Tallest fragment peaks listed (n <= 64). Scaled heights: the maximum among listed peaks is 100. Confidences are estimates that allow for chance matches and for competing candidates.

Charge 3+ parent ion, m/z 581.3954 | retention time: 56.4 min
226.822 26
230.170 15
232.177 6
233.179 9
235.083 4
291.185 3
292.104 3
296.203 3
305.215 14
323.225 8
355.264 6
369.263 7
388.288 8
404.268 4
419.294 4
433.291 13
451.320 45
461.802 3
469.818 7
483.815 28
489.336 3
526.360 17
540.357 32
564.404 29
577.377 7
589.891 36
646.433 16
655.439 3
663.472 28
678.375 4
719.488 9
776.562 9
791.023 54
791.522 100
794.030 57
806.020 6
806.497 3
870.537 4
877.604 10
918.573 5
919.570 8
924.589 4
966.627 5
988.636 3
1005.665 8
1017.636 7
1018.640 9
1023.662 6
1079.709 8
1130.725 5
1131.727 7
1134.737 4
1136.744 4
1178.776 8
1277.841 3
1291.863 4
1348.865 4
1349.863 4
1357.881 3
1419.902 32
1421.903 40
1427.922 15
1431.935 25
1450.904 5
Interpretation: [+304.2071]-K[+304.2071]QTIVIK[+304.2071]
Confidence: 0.99
Formula: C62[13C]21H147N13[15N]6O19
Calculated mass: 1741.1647 Da
Bonds covered: 6 of 6
Precursor neutral mass: 1741.164 Da
Stretches of unproven order: none
Ion assignments:
ion	m/z
tag ion	305.215
b1++	369.263
b2++	433.291
y1	451.320
b3++	483.815
b4++	540.357
y2	564.404
b5++	589.891
b6++	646.433
y3	663.472
y4	776.562
y5	877.604
b3	966.627
y6-NH3	988.636
y6	1005.665
b4	1079.709
b5	1178.776
b6	1291.863

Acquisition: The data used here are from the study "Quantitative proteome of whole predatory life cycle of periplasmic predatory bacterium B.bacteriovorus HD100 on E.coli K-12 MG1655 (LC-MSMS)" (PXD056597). The material is from Bdellovibrio bacteriovorus HD100. Proteolytic enzyme: trypsin. Mass spectrometer used: Orbitrap Fusion Lumos.